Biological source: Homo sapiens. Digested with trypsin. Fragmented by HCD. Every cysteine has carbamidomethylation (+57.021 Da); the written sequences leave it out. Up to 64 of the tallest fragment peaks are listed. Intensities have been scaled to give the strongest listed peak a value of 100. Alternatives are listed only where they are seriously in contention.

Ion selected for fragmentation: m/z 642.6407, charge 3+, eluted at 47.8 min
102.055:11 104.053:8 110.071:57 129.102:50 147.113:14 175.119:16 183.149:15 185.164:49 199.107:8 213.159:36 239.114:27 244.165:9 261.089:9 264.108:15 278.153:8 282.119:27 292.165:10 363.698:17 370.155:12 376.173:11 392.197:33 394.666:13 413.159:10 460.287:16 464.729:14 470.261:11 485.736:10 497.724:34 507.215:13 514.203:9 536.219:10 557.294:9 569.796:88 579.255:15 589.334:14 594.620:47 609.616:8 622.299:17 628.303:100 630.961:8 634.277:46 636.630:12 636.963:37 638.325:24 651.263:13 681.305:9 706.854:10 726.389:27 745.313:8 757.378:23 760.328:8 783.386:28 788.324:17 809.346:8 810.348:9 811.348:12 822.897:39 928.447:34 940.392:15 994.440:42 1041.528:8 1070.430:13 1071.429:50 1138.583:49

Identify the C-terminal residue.
Arginine (R)

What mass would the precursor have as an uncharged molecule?
That works out to 1924.900 Da: (m/z − 1.00728) × 3.

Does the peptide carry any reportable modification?
Yes. Mods: carbamylation on the N-terminus.

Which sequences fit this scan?
(+43.01)-THMTHHPISDHEATLR
ID confidence: 0.99

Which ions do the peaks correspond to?
102.055 [imm(E)]; 104.053 [imm(M)]; 110.071 [imm(H)]; 175.119 [y1]; 239.114 [int TH]; 264.108 [b2-H2O]; 282.119 [b2]; 363.698 [y6(2+)]; 370.155 [int HMT]; 376.173 [int THH]; 394.666 [b6(2+)]; 413.159 [b3]; 460.287 [y4]; 464.729 [y8(2+)]; 507.215 [int HMTH]; 514.203 [b4]; 569.796 [y10(2+)]; 589.334 [y5]; 594.620 [y15(3+)]; 636.630 [precursor-H2O(3+)]; 636.963 [precursor-NH3(3+)]; 638.325 [y11(2+)]; 651.263 [b5]; 706.854 [y12(2+)]; 726.389 [y6]; 757.378 [y13(2+)]; 760.328 [b13-H2O(2+)]; 788.324 [b6]; 822.897 [y14(2+)]; 928.447 [y8]; 1041.528 [y9]; 1138.583 [y10]